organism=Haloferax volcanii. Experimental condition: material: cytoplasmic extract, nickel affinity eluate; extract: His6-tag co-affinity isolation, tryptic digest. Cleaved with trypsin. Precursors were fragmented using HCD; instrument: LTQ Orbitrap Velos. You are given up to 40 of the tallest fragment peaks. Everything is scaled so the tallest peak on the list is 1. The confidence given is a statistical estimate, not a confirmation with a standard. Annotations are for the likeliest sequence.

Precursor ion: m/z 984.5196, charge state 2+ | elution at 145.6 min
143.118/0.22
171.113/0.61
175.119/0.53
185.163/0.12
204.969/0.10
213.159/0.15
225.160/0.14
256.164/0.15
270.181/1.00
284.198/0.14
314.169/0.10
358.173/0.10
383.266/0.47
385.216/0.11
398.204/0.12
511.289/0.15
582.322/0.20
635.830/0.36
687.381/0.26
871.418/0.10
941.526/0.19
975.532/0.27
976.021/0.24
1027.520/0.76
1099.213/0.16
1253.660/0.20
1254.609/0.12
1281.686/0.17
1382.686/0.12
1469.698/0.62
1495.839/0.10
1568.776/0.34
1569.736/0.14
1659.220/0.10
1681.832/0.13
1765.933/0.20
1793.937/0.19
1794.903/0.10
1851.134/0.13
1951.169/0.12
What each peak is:
175.12  y1 +R
687.38  y7
1027.52  y11
635.83  y13²⁺ +SR
171.11  b2 +VA
270.18  b3 +V
383.27  b4 +L
1281.69  b13
1793.94  b19
358.17  y3-NH3
1382.69  y14-NH3
1469.70  y15-NH3
1568.78  y16-NH3
1681.83  y17-NH3
511.29  b10-NH3²⁺
143.12  a2
975.53  precursor-H2O²⁺
976.02  precursor-NH3²⁺
185.16  int(VL-CO)
213.16  int(VL)
256.16  int(VGV)
284.20  int(AVL)
Plausible peptides:
- VAVLVSESRPGGEGVGVAER: high, 90%
Modified residues: none | Backbone bonds with an ion: 7 of 19 | Specificity: one end was not made by the enzyme